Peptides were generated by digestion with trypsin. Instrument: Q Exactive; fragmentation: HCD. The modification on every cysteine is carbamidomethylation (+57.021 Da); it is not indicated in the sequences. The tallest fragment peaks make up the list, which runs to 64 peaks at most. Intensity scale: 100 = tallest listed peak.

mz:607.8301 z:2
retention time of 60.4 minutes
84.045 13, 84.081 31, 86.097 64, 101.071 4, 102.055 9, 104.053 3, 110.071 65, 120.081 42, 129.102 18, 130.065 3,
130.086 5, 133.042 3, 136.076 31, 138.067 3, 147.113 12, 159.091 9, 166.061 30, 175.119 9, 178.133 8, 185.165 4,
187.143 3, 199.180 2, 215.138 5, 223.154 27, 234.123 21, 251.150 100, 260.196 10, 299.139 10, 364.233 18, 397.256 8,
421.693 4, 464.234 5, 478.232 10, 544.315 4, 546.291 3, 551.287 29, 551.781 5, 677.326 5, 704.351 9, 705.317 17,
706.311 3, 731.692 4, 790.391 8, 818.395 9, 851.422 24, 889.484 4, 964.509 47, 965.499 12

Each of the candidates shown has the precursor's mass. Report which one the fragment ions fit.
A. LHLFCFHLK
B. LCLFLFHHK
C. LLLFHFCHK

Chosen: A (LHLFCFHLK).

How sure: almost certain
Assignments:
y1 +K 147.11
y2 +L 260.20
y3 +H 397.26
y4 +F 544.32
y5 +C 704.35
y6 +F 851.42
y7 +L 964.51
y8^2 +H 551.29
b2 +LH 251.15
b3 +L 364.23
b6 +FCF 818.40
b7^2 +H 478.23
y1-18 129.10
y1-17 130.09
a2 223.15
imm. K-17 84.08
imm. L/I 86.10
imm. H 110.07
imm. F 120.08
imm. C(cam) 133.04